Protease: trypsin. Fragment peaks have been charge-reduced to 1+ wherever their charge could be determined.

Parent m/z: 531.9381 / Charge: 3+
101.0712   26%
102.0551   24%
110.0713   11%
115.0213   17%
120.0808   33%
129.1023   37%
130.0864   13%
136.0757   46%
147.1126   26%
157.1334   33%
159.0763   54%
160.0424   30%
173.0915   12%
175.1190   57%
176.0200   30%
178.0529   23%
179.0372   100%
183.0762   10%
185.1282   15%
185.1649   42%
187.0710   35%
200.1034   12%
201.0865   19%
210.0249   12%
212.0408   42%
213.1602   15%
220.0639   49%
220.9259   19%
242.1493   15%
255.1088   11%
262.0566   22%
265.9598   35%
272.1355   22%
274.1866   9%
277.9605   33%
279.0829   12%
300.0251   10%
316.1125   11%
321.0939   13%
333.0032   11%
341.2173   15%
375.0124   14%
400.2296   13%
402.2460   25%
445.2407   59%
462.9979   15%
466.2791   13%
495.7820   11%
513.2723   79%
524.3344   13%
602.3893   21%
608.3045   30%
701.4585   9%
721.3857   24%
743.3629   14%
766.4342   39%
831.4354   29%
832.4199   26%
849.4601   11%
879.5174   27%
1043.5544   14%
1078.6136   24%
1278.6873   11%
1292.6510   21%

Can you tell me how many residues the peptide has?
Peptide length = 14 residues.

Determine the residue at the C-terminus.
Arginine, symbol R.

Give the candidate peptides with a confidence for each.
#1 DAEAEAQINQHLVR	99%

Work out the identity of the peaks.
175.1190 = y1, 274.1866 = y2, 524.3344 = y4, 766.4342 = y6, 879.5174 = y7, 1078.6136 = y9, 1278.6873 = y11, 187.0710 = b2, 316.1125 = b3, 495.7820 = y8-NH3++, 159.0763 = a2, 101.0712 = Q immonium, 102.0551 = E immonium, 110.0713 = H immonium

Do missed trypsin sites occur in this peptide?
No missed cleavages.